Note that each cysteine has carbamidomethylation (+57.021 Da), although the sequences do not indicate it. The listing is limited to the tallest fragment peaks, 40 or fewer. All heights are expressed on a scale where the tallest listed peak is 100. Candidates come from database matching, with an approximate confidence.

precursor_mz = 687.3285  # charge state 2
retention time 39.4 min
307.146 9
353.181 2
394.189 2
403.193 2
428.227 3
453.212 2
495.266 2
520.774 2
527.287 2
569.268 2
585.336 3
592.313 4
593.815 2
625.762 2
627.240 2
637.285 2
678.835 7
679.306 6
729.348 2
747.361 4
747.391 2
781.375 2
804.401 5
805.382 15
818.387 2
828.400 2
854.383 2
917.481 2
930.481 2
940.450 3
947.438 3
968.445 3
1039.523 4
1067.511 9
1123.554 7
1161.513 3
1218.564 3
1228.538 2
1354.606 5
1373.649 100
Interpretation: RGDVFTEYVCK
Reliability: high
Mods: only the fixed ones
Formula: C60H92N16O19S
Calculated mass: 1372.6445 Da
Intensity explained: 66%
Measured neutral mass: 1372.642 Da
Order not shown by the fragments: R1-V4, F5-E7, C10-K11
Peak annotations:
307.146 9 y(2)
353.181 2 unknown
394.189 2 b(7)-H2O 2+
403.193 2 b(7) 2+
428.227 3 b(4)
453.212 2 unknown
495.266 2 unknown
520.774 2 unknown
527.287 2 unknown
569.268 2 y(4)
585.336 3 unknown
592.313 4 unknown
593.815 2 unknown
625.762 2 unknown
627.240 2 unknown
637.285 2 unknown
678.835 7 unknown
679.306 6 unknown
729.348 2 unknown
747.361 4 unknown
747.391 2 unknown
781.375 2 unknown
804.401 5 unknown
805.382 15 b(7)
818.387 2 unknown
828.400 2 unknown
854.383 2 unknown
917.481 2 unknown
930.481 2 unknown
940.450 3 a(8)
947.438 3 unknown
968.445 3 b(8)
1039.523 4 a(9)
1067.511 9 b(9)
1123.554 7 unknown
1161.513 3 unknown
1218.564 3 unknown
1228.538 2 unknown
1354.606 5 unknown
1373.649 100 prec

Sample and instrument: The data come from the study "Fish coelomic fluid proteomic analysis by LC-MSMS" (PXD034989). Enzyme used for proteolysis: trypsin. Mass spectrometer used: timsTOF Pro.